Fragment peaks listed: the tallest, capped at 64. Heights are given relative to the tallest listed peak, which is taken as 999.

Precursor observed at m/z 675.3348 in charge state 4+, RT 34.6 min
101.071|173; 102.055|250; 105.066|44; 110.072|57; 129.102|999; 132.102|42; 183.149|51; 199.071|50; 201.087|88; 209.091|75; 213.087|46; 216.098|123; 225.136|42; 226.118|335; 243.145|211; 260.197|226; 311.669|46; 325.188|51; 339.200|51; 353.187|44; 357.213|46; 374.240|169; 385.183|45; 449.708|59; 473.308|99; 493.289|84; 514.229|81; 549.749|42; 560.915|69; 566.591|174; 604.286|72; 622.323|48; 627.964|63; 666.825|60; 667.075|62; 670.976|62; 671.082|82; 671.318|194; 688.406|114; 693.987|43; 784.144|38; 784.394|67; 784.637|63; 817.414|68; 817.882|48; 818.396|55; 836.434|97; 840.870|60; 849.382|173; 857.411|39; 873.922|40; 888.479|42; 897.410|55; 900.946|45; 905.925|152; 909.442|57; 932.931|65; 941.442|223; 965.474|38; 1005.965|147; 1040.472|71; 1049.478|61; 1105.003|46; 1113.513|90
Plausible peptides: {"KVQHEM[Oxidation]EEAQERADIAESQVNKL": "99%"}
PTMs: oxidation on M6
Formula: C111H184N34O42S
Calculated monoisotopic mass: 2697.3028 Da
Explained intensity: 57%
Bond coverage: 16 of 22
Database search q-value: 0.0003
Annotation:
102.055	immonium E
260.197	y2
941.442	b16²⁺
243.145	internal NK
566.591	b14³⁺
849.382	b14²⁺
101.071	immonium Q
374.240	y3
905.925	b15²⁺
1005.965	b17²⁺
216.098	internal SQ
473.308	y4
836.434	y15²⁺
1113.513	b19²⁺
201.087	internal EA
493.289	b4
671.082	precursor-NH3⁴⁺
514.229	b8²⁺
604.286	b15³⁺
1040.472	b18-H2O²⁺
932.931	b16-NH3²⁺
627.964	b16³⁺
670.976	b17³⁺
1049.478	b18²⁺
840.870	b14-NH3²⁺
449.708	b7²⁺
110.072	immonium H
897.410	b15-NH3²⁺
339.200	b3-NH3
1105.003	b19-NH3²⁺
357.213	y3-NH3
311.669	b5²⁺
385.183	b6²⁺
549.749	b9²⁺
888.479	y8
132.102	y1
857.411	y22³⁺
965.474	y17²⁺

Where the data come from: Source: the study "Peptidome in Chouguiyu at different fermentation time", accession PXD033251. The specimen is from Siniperca chuatsi. Sample conditions: material: fermented fish (Chouguiyu); treatment: spontaneous fermentation; time: 8 days fermentation; extract: peptide extract (0.01 M HCl, ethanol deproteinised). No enzymatic digestion preceded the measurement of these peptides. Fragmentation: HCD; instrument: Q Exactive HF.